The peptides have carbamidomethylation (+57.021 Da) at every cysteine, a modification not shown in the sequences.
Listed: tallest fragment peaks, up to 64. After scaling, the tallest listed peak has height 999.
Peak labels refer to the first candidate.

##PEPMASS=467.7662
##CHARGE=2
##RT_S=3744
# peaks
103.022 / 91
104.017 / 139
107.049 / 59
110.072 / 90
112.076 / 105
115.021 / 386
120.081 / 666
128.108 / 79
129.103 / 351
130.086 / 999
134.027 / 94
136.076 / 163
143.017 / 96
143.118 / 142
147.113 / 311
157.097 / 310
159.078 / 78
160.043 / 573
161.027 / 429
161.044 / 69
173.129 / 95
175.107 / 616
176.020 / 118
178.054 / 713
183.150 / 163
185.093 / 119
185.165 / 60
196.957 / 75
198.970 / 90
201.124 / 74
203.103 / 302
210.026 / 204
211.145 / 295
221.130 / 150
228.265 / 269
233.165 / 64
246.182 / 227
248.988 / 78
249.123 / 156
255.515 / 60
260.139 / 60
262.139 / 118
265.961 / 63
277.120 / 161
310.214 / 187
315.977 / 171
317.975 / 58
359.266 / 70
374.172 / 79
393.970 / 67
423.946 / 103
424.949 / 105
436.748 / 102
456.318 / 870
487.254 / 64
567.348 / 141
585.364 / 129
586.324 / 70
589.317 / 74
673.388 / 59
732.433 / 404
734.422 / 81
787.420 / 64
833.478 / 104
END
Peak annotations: y1 +K at 147.113, y2 +V at 246.182, y3 +L at 359.266, y4 +P at 456.318, y5 +E at 585.364, y6 +F at 732.433, y7 +T at 833.478, b2 +TT at 203.103, y1-18 at 129.103, y1-17 at 130.086, y5-18 at 567.348, b2-18 at 185.093, a2 at 175.107, int(PLV) at 310.214, int(FEP) at 374.172, int(FEPL) at 487.254, F immonium at 120.081
Assignment: TTFEPLVK - high
Precursor mass error: +0.8 ppm
Explained intensity: 45%
Cleavages seen: 7 of 7
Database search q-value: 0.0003
Precursor neutral mass: 933.518 Da
Order not fixed by the main ion series: none

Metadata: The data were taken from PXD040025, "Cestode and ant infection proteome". Organism: Temnothorax nylanderi. Digestion protease: trypsin. Acquisition: HCD on Q Exactive HF.